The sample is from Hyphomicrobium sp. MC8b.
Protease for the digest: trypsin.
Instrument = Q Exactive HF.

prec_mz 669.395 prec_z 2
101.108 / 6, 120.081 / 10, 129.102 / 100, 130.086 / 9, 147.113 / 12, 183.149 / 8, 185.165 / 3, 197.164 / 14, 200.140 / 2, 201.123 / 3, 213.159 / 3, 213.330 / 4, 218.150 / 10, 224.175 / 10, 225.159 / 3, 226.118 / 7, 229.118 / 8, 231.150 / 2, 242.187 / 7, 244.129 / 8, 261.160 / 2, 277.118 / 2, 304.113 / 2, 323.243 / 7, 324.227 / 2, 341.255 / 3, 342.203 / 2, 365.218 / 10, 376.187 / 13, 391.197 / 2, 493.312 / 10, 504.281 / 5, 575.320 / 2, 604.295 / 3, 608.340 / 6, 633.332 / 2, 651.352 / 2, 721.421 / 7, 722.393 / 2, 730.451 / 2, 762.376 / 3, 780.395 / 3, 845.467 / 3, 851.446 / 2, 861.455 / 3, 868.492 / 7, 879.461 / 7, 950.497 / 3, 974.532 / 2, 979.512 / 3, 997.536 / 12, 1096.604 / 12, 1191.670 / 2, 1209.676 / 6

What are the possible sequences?
KLVEFLDKFAK
Probability correct: 0.99

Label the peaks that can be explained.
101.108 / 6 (a1), 120.081 / 10 (Imm-F), 129.102 / 100 (y1-H2O), 130.086 / 9 (y1-NH3), 147.113 / 12 (y1), 183.149 / 8 (?), 185.165 / 3 (internal LV-CO), 197.164 / 14 (?), 200.140 / 2 (y2-H2O), 201.123 / 3 (y2-NH3), 213.159 / 3 (internal LV), 213.330 / 4 (?), 218.150 / 10 (y2), 224.175 / 10 (b2-H2O), 225.159 / 3 (b2-NH3), 226.118 / 7 (?), 229.118 / 8 (internal VE), 231.150 / 2 (?), 242.187 / 7 (b2), 244.129 / 8 (internal DK), 261.160 / 2 (internal FL), 277.118 / 2 (internal EF), 304.113 / 2 (?), 323.243 / 7 (b3-H2O), 324.227 / 2 (b3-NH3), 341.255 / 3 (b3), 342.203 / 2 (internal LVE), 365.218 / 10 (y3), 376.187 / 13 (internal VEF), 391.197 / 2 (internal DKF), 493.312 / 10 (y4), 504.281 / 5 (internal FLDK), 575.320 / 2 (?), 604.295 / 3 (?), 608.340 / 6 (y5), 633.332 / 2 (?), 651.352 / 2 (?), 721.421 / 7 (y6), 722.393 / 2 (?), 730.451 / 2 (b6), 762.376 / 3 (?), 780.395 / 3 (?), 845.467 / 3 (b7), 851.446 / 2 (?), 861.455 / 3 (?), 868.492 / 7 (y7), 879.461 / 7 (?), 950.497 / 3 (?), 974.532 / 2 (?), 979.512 / 3 (?), 997.536 / 12 (y8), 1096.604 / 12 (y9), 1191.670 / 2 (b10), 1209.676 / 6 (y10)

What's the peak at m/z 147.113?
m/z 147.113 is assigned as y1, that is, the last residue (K), charge 1+.